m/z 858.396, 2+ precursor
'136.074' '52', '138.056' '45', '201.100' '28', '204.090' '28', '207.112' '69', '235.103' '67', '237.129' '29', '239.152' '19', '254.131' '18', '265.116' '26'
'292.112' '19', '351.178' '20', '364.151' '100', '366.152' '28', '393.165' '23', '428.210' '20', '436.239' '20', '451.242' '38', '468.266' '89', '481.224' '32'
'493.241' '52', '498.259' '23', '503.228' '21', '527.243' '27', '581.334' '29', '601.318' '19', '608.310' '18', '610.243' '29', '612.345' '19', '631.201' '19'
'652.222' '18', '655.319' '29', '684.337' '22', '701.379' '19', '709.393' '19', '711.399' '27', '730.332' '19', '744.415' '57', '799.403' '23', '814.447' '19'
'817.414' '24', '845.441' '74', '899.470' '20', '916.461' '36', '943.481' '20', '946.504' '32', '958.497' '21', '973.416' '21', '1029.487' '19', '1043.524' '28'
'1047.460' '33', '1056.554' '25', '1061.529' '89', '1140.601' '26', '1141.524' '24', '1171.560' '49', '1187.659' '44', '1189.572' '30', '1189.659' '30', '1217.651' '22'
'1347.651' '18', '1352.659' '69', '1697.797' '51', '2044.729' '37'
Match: YAEYQDTTYINHVV
Probability: 0.99
Other candidates: none found
Modified residues: none
Molecular formula: C78H110N18O26
Cleavages seen: 7 of 13
From protein: Cathepsin Z (CTSZ, Q9UBR2)
Taxon: Homo sapiens
Precursor neutral mass: 1714.777 Da
Fragment ions: 136.074 [imm(Y)], 207.112 [a2], 351.178 [int NHV], 364.151 [b3], 581.334 [y5], 744.415 [y6], 845.441 [y7], 946.504 [y8], 1043.524 [y9-H2O], 1061.529 [y9], 1171.560 [y10-H2O], 1189.572 [y10], 1352.659 [y11]

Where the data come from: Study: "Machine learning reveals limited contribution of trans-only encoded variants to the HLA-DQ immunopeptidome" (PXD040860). The analysed material came from Homo sapiens. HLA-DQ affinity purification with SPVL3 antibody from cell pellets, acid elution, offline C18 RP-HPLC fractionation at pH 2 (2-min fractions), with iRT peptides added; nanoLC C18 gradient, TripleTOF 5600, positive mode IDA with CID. Recorded for this sample: run type: fraction series; strain: IHW09052; material: HLA-homozygous B lymphoblastoid cells; medium: RPMI with 15% fetal bovine serum and sodium pyruvate; extract: HLA-DQ-bound peptides (SPVL3 antibody affinity eluate); fraction: RP-HPLC fraction 21. Measurement was carried out with no protease digestion. The data come from TripleTOF 5600.